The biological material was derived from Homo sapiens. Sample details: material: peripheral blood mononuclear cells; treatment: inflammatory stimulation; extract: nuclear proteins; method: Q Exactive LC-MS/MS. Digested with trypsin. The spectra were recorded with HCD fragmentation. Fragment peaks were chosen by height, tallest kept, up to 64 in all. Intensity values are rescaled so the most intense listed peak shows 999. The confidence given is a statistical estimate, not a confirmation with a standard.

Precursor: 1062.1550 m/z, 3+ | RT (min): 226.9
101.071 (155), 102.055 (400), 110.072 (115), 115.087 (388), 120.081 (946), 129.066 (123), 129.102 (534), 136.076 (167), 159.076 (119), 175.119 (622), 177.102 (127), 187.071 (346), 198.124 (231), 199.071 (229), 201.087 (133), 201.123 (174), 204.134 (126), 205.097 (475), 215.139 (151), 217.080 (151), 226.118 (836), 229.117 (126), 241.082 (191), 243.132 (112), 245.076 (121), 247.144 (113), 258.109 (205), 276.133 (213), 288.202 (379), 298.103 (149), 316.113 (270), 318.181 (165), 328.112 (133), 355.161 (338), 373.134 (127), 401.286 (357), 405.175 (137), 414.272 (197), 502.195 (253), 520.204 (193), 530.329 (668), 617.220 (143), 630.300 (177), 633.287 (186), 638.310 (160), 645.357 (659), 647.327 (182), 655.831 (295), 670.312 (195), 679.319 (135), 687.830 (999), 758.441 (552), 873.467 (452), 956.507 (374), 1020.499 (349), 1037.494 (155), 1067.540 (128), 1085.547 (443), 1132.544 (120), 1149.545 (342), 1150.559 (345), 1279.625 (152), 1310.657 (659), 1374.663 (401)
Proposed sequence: FGAEDLFKELEGEESEPQEM[Oxidation]DIDEILR (prob. 99%)
Monoisotopic mass: 3183.4442 Da
Precursor mass error: -0.3 ppm
Explained intensity: 84%
Backbone bonds with an ion: 17 of 26
Taxon: Homo sapiens
Assignments: 175.119 -> y1, 288.202 -> y2, 401.286 -> y3, 530.329 -> y4, 645.357 -> y5, 758.441 -> y6, 873.467 -> y7, 1020.499 -> y8, 1149.545 -> y9, 1374.663 -> y11, 687.830 -> y11++, 205.097 -> b2, 276.133 -> b3, 405.175 -> b4, 520.204 -> b5, 633.287 -> b6, 1037.494 -> b9, 1279.625 -> b11, 956.507 -> y8-CH4SO, 1085.547 -> y9-CH4SO, 630.300 -> y10-H2O++, 1310.657 -> y11-CH4SO, 655.831 -> y11-CH4SO++, 679.319 -> y11-NH3++, 502.195 -> b5-H2O, 177.102 -> a2, 129.066 -> int(GA), 159.076 -> int(EG-CO), 187.071 -> int(EG), 198.124 -> int(PQ-CO), 199.071 -> int(ES-H2O), 201.087 -> int(AE), 201.123 -> int(DL-CO), 215.139 -> int(EL-CO), 217.080 -> int(ES), 226.118 -> int(PQ), 229.117 -> int(DL), 243.132 -> int(EL), 245.076 -> int(ED), 258.109 -> int(QE), 298.103 -> int(AED-H2O), 316.113 -> int(AED), 355.161 -> int(EPQ), 373.134 -> int(GAED), 617.220 -> int(PQEM[Oxidation]D), 101.071 -> Imm-Q, 102.055 -> Imm-E, 120.081 -> Imm-F, 1150.559 -> y9 13C